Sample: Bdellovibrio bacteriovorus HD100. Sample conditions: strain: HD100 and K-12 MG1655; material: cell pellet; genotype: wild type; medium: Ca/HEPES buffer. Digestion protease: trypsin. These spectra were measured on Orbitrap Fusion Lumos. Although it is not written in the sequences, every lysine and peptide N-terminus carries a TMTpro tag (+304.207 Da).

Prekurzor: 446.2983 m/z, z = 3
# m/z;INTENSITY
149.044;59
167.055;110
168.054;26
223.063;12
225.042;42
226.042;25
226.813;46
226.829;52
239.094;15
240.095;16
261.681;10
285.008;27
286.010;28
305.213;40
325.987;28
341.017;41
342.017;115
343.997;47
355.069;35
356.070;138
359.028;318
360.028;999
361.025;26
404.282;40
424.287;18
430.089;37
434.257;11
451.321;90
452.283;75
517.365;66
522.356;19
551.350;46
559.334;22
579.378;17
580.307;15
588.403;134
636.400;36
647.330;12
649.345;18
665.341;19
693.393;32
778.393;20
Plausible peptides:
- VLALGGAK: fairly confident
Modifications: only the fixed ones
Formula: C49[13C]14H111N11[15N]4O15
Calculated monoisotopic mass: 1335.8735 Da
Share of listed intensity explained: 15%
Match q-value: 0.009
Organism: Bdellovibrio bacteriovorus
Neutral mass: 1335.873 Da
Residues the ladder does not order: none
Peaks accounted for: y2++ 261.68; intact tag 305.21; b1+ 404.28; y1+ 451.32; b2+ 517.37; y2+ 522.36; y3+ 579.38; b3+ 588.40; y4+ 636.40